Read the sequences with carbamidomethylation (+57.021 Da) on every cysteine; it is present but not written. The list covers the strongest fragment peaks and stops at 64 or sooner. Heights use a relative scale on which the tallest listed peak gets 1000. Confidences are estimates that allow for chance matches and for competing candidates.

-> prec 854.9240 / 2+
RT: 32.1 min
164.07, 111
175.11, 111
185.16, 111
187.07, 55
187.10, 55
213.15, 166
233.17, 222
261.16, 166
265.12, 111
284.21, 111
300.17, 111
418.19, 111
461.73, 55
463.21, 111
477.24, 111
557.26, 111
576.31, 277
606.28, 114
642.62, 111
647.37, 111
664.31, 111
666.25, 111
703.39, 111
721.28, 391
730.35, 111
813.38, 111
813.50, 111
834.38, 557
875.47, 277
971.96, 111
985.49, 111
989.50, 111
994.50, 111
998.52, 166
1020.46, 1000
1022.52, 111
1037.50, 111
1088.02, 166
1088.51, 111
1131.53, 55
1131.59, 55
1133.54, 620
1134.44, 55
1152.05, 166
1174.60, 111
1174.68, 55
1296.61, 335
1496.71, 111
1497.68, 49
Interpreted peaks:
606.28	y6
834.38	y8 +ID
1020.46	y9 +W
1133.54	y10 +I
1296.61	y11 +Y
1496.71	y13 +AE
576.31	b5
875.47	b7 +IW
477.24	int. LAEY
Candidate peptides: {"VLAEYIWIDADGGMR": "near certain, 99%"}
Molecular formula: C77H117N19O23S; Monoisotopic mass: 1707.8290 Da; Precursor mass error: +2.6 ppm; Share of listed intensity explained: 42%; Observed mass: 1707.833 Da; Order not shown by the fragments: V1-L2, A3-E4, I8-D9, A10-R15

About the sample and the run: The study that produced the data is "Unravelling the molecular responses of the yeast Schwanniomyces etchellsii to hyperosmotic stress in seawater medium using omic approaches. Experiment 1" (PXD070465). Recorded for this sample: organism: Schwanniomyces etchellsii; strain: CECT 11406; material: yeast cells. The protease here was trypsin. Mass spectrometer: TripleTOF 6600+.